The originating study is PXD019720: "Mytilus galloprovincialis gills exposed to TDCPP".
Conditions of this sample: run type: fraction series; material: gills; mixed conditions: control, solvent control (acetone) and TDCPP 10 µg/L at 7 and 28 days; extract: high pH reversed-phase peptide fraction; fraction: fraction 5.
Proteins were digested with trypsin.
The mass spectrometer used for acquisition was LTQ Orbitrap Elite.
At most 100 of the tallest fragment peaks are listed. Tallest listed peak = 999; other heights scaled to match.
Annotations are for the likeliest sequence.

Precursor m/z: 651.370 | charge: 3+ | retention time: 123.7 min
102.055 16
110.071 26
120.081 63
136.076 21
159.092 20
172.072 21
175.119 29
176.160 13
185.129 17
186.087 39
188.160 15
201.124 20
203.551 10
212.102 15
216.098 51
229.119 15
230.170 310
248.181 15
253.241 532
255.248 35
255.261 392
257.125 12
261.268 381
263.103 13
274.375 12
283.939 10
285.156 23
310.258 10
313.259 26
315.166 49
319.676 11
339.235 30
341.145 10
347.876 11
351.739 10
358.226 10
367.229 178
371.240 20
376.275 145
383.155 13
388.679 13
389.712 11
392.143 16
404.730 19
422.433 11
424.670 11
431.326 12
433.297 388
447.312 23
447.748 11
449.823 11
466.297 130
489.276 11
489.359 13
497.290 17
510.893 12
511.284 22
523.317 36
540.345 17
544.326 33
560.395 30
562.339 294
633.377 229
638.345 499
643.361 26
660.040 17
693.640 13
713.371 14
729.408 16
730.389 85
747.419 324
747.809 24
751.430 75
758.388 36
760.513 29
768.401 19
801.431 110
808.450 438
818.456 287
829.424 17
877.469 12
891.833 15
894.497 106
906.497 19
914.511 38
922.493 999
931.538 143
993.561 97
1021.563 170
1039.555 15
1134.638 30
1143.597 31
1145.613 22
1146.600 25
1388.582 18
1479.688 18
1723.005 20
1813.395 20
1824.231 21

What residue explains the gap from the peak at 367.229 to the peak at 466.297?
The distance between the peaks is 99.068, which fits the residue mass of valine (V), 99.068.

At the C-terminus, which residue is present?
Lysine, K.

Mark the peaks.
y1 376.275
y2 433.297
y3 562.339
y4 633.377
y5 747.419
y6 818.456
y7 931.538
b1 367.229
b2 466.297
b3 523.317
b4 638.345
b4 2+ 319.676
b5 751.430
b6 808.450
b6 2+ 404.730
b7 922.493
b8 1021.563
b8 2+ 511.284
b9 1134.638
y3-H2O 544.326
y5-H2O 729.408
y5-NH3 730.389
y6-NH3 801.431
y7-NH3 914.511
a1 339.235
a7 894.497
a8 993.561
internal-GN 172.072
internal-LA 185.129
internal-AN 186.087
internal-DL-CO 201.124
internal-DL 229.119
internal-ANA 257.125
internal-LGN 285.156
imm(E) 102.055
imm(H) 110.071
whole tag 230.170

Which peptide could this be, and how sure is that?
1. (tmt)-HVGDLGNVLANAEGK(tmt)	very high, 99%

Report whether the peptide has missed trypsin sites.
None present.

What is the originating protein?
Superoxide dismutase [Cu-Zn] (sod, B7UEY4), residues 83 to 97.